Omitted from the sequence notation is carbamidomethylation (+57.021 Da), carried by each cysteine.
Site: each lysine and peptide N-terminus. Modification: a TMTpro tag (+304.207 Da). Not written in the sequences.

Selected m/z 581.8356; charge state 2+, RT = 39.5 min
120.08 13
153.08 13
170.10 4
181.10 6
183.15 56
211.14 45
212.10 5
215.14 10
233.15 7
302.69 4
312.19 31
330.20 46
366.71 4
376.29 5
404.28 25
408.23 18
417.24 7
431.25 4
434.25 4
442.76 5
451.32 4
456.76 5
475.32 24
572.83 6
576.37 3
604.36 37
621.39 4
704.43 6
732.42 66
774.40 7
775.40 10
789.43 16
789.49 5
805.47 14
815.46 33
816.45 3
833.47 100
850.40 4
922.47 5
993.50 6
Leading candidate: VAEQTPLT (0.99)
Modifications: only the fixed ones
Calculated mass: 1161.6566 Da
Precursor mass error: +0.0 ppm
Explained intensity: 78%
Cleavages seen: 6 of 7
Protein: Aldehyde dehydrogenase, mitochondrial (Aldh2, P47738)
Protein positions: 212-219
Species: Mus musculus
Cleavage: one end was not made by the enzyme
Stretches of unproven order: L7-T8
Fragment annotation:
233.15	y2
330.20	y3
431.25	y4
404.28	b1
475.32	b2
604.36	b3
732.42	b4
833.47	b5
215.14	y2-18
312.19	y3-18
815.46	b5-18
816.45	b5-17
376.29	a1
576.37	a3
704.43	a4
805.47	a5
572.83	precursor-18^2
183.15	internal PL-28
211.14	internal PL

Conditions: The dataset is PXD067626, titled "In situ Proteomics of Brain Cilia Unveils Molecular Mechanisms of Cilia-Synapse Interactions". organism=Mus musculus. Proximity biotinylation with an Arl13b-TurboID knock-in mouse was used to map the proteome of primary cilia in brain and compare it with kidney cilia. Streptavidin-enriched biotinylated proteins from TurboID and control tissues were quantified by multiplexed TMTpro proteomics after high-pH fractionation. The sample: extract: streptavidin-enriched biotinylated proteins; fraction: fraction 3. Proteins were digested with trypsin. Fragmentation: HCD.